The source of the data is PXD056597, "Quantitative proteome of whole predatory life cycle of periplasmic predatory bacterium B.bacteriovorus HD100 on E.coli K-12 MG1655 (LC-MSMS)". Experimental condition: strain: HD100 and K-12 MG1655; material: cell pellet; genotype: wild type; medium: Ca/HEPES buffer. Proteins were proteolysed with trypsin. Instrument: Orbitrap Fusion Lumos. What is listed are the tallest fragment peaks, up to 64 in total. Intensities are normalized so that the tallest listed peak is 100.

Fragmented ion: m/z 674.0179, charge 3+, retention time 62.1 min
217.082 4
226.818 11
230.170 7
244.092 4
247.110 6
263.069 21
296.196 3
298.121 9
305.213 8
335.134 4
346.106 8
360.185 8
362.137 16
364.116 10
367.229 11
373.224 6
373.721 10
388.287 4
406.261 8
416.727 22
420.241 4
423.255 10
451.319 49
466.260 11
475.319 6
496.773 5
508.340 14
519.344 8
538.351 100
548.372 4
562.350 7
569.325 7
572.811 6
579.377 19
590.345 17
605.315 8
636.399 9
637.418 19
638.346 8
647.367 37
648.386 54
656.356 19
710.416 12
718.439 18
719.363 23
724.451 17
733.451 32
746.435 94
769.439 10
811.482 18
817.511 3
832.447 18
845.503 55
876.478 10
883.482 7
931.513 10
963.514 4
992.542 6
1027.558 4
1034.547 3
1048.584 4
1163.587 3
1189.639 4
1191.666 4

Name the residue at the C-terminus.
Residue: lysine (K).

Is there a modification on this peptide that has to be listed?
Yes, it carries a TMTpro tag on the N-terminus, oxidation on M9 and a TMTpro tag on K12.

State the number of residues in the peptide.
Length: 12 residues.

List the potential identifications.
(+304.21)-TLEPMSAEM(+15.99)MQK(+304.21)
How sure: confident, 98%

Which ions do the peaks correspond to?
y1 +K(+304.21) at 451.319; y2 +Q at 579.377; y3 +M at 710.416; b1 +(+304.21)-T at 406.261; b2 +L at 519.344; b3 +E at 648.386; b5 +PM at 876.478; b6 +S at 963.514; b7 +A at 1034.547; b8 +E at 1163.587; y2-NH3 at 562.350; whole tag at 305.213
Likely co-fragmented peptide: (+304.21)-GLDGVVM(+15.99)DTSSVSK(+304.21) [z=3] - b2 at 475.319; y2 at 538.351; b3 at 590.345; y3 at 637.418; b4 at 647.367; y4 at 724.451; b5 at 746.435; y5 at 811.482; b6 at 845.503; b7 at 992.542; y7 at 1027.558